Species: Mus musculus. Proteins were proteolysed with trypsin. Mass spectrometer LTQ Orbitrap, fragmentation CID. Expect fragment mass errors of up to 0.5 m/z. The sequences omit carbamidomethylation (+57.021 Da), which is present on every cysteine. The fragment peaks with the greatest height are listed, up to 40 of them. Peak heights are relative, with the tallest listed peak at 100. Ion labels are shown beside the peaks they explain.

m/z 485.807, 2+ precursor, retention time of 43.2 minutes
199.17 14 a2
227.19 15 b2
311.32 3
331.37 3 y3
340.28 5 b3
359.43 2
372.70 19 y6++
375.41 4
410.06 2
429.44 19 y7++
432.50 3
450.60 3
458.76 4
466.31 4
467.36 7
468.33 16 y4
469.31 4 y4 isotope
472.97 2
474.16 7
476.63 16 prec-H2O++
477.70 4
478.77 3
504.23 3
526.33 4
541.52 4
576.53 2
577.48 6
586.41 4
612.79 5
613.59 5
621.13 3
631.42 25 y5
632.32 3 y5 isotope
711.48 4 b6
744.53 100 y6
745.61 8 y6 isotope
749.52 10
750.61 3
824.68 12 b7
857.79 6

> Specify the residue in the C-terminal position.
K, lysine.

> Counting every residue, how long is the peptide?
Number of residues: 8.

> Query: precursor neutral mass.
M = (m/z − 1.00728) × 2 = 969.599 Da.

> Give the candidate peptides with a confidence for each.
1) ILLYHAIK, 99%